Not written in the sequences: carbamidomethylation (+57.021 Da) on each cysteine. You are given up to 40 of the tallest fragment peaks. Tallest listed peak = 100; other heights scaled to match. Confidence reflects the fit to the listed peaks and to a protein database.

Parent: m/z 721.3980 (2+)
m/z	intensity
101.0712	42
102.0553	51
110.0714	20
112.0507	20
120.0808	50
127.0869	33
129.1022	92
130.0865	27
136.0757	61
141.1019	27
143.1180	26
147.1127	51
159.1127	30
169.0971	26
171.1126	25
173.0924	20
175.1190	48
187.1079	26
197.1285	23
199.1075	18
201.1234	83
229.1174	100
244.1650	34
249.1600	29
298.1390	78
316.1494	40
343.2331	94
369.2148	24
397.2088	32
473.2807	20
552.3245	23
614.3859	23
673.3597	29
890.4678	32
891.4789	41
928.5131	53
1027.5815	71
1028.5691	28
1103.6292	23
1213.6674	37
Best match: VESVVDAQTGLPVK
Posterior probability: 0.99
Chemical formula: C63H108N16O22; Explained intensity: 66%; Protein: Coatomer subunit delta (D9Q98_010566, A0A9D4TQQ1); Protein's organism: Chlorella vulgaris
Fragment ions:
229.12: b2
343.23: y3
129.10: y1-H2O
201.12: a2
298.14: b3-H2O
1027.58: y10
928.51: y9
102.06: imm. E
147.11: y1
101.07: imm. Q
316.15: b3
1213.67: y12
397.21: b4-H2O
159.11: int(SV-CO)
130.09: y1-NH3
187.11: int(SV)
143.12: int(GL-CO)
169.10: int(SV-H2O)
171.11: int(GL)
369.21: int(TGLP)
197.13: int(PV)
614.39: y6

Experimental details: Species: Chlorella vulgaris. The sample: material: whole cells; treatment: spark discharge; extract: pellet; time: directly processed. The peptides come from proteins digested with trypsin. Instrument = Q Exactive; fragmentation = HCD.